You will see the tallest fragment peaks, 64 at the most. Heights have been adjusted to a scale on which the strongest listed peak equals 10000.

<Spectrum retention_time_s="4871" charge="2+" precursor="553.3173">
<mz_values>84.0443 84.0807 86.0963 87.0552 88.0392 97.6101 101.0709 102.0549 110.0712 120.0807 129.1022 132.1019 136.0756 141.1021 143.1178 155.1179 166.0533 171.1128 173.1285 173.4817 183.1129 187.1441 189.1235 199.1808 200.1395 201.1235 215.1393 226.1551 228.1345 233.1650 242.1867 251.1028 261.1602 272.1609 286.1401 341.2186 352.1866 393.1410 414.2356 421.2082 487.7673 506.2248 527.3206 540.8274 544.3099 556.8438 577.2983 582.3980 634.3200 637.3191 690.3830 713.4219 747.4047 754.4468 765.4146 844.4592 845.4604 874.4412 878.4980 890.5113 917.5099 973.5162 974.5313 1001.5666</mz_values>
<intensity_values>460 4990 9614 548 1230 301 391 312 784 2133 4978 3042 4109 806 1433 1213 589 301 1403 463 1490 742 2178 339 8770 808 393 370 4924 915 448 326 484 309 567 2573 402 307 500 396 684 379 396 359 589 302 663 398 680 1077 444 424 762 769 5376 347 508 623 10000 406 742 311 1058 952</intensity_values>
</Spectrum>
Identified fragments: 84.0807 is imm. K-17, 86.0963 is imm. L/I, 87.0552 is a1, 88.0392 is imm. D, 132.1019 is y1, 136.0756 is imm. Y, 171.1128 is y2-18, 189.1235 is y2, 200.1395 is a2, 228.1345 is b2, 242.1867 is int(IK), 286.1401 is int(LGD), 341.2186 is b3, 352.1866 is y3, 393.1410 is int(GDYG), 414.2356 is int(KLGD), 487.7673 is b9(2+), 506.2248 is y5-18, 544.3099 is p-18(2+), 582.3980 is b5, 637.3191 is y6, 747.4047 is y7-18, 754.4468 is b7, 765.4146 is y7, 878.4980 is y8, 917.5099 is b8, 974.5313 is b9
Likeliest peptide: NLIKLGDYGL (99%)
Modified residues: none | Theoretical neutral mass: 1104.6179 Da | Intensity explained: 70% | Neutral mass: 1104.620 Da

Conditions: The biological material was derived from Homo sapiens. The sample: run type: fraction series; strain: SK-N-MC expressing HLA-A*02:01; material: cells; health: Ewing sarcoma; treatment: interferon gamma; dose: 100 IU/mL; time: 24 h; extract: HLA class I peptides (bb7.2 immunoprecipitation); fraction: 8. The experiment did not involve protease digestion of the sample. The measurements used Orbitrap Fusion as the mass spectrometer and HCD for fragmentation.